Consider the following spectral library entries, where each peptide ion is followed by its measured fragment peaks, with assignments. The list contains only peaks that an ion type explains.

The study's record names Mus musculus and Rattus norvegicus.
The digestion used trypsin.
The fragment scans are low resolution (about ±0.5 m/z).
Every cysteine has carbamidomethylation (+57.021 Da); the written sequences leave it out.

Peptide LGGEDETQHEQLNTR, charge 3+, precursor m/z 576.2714
897.41 [2] <y7>
807.56 [100] <y14^2>
798.51 [12] <y14-18^2>
779.01 [88] <y13^2>
760.40 [2] <y6>
750.56 [6] <y12^2>
685.97 [50] <y11^2>
631.38 [2] <y5>
628.39 [15] <y10^2>
563.74 [7] <y9^2>
503.20 [2] <y4>
472.22 [4] <b5>
449.24 [3] <y7^2>
357.24 [2] <b4>
Assignment confidence: 0.99

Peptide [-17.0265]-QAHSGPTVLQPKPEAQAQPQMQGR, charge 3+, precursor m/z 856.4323
1566.71 [7] <y14 M+1>
1565.61 [8] <y14>
1341.61 [38] <y12 M+1>
1340.60 [61] <y12>
1124.82 [87] <y21^2>
1115.68 [16] <y21-18^2>
1114.48 [14] <y10>
1081.31 [93] <y20^2>
1052.51 [31] <y19^2>
1043.75 [19] <y19-18^2>
1003.44 [36] <b10 M+1>
1002.52 [79] <b10>
984.46 [24] <b10-18>
953.78 [18] <y17^2>
926.70 [17] <b18^2>
916.48 [10] <y8 M+1>
915.35 [23] <y8>
904.21 [66] <y16^2>
875.46 [14] <b9 M+1>
874.30 [30] <b9>
850.38 [7] <parent-18^3>
844.51 [47] <y7>
783.65 [100] <y14^2>
762.40 [11] <b8 M+1>
761.29 [23] <b8>
744.41 [11] <b8-18 M+1>
743.28 [32] <b8-18>
735.00 [10] <y13^2>
717.35 [27] <y6 M+1>
716.35 [87] <y6>
670.95 [39] <y12^2>
644.28 [11] <b7-18>
464.26 [10] <b5>
446.17 [9] <b5-18>
407.17 [14] <b4>
320.18 [12] <b3>
Assignment confidence: 0.99

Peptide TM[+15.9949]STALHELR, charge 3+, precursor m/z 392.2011
555.40 [1] <y4 M+1>
554.42 [5] <y4>
537.41 [18] <y9^2>
463.92 [100] <y8^2>
454.76 [10] <y8-18^2>
418.27 [2] <y3 M+1>
417.23 [6] <y3>
386.19 [71] <parent-18^3>
288.17 [6] <y2>
249.03 [7] <b2>
Assignment confidence: 0.99